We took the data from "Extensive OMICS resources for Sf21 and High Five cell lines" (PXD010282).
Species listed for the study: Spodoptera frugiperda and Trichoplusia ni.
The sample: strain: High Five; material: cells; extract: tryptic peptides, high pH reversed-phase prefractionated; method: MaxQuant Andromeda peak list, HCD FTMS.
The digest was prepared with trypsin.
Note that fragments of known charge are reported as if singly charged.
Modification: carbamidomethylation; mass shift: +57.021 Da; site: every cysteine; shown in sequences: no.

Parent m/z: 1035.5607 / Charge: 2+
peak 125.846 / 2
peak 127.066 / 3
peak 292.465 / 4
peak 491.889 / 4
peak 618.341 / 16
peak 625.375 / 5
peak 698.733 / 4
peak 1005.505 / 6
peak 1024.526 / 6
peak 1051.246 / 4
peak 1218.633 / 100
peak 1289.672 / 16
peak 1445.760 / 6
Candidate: VAQAALAGVAPPPPPDAMQLR (0.90)
Modified residues: none
Elemental formula: C92H152N26O26S
Calculated mass: 2069.1092 Da
Intensity explained: 82%
Bond coverage: 5 of 20
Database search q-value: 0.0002
Measured neutral mass: 2069.107 Da
Stretches of unproven order: V1-A7, G8-V9, P13-D16, A17-R21
What each peak is: {"y5": 618.341, "y9": 1024.526, "y11": 1218.633, "y12": 1289.672, "y14": 1445.760}